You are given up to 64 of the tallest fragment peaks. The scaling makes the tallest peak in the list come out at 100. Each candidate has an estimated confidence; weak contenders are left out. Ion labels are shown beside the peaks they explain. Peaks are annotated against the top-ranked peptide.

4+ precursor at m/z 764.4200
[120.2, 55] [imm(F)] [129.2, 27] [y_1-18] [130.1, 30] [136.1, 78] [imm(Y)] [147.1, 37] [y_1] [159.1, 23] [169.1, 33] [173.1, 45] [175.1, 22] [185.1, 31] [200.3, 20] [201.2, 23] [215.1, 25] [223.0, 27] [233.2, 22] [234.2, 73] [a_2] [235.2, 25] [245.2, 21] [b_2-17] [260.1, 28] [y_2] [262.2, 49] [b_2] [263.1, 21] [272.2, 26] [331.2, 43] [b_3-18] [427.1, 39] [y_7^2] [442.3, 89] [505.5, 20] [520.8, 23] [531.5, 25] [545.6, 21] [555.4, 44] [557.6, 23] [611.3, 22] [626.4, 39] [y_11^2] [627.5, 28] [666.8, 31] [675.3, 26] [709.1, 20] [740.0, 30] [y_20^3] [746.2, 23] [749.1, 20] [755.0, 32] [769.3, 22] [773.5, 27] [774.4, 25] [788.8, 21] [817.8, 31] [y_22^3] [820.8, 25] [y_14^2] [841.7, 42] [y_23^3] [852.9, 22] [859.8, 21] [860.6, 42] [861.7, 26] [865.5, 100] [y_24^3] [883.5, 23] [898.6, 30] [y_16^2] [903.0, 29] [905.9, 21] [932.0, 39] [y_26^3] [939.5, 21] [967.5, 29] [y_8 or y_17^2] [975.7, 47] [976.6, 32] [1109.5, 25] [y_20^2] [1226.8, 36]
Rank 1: NFSIAASFGNIHGVYQPGNIDLRPIILK - 99%
Mods: none
Molecular formula: C141H220N38O38
Theoretical neutral mass: 3053.6451 Da
Intensity explained: 41%
Cleavages seen: 11 of 27
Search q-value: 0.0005
Residues whose order the peaks leave open: N1-F2, S3-I4, S7-F8, G9-H12, G13-V14, Y15-P17, G18-D21, L22-I26

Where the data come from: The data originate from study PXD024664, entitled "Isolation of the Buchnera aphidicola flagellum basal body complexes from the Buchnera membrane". The sample was taken from Buchnera aphidicola str. APS (Acyrthosiphon pisum). Tests a procedure to isolate flagellum basal body complexes from the membrane of the aphid endosymbiont Buchnera aphidicola. Samples were taken at five successive purification steps (lysate, pH 10, first spin, third spin, final pellet) and analysed by proteomics to follow the enrichment of flagellum-related proteins. Buchnera cells isolated from pea aphids, lysed (lysozyme, EDTA, Triton, DNase), pH 10, 5000g spins, 30,000g pellet in TET buffer; SDS-PAGE bands excised; C18 nanoLC-MS/MS on Orbitrap Fusion, HCD; SEQUEST/Proteome Discoverer. Recorded for this sample: strain: APS (symbiont of Acyrthosiphon pisum); material: Buchnera cells isolated from pea aphids; host: Acyrthosiphon pisum line LSR1, 4th instar. Digest: trypsin. The instrument was Orbitrap Fusion. MS2 resolution: low (0.5 m/z tolerance).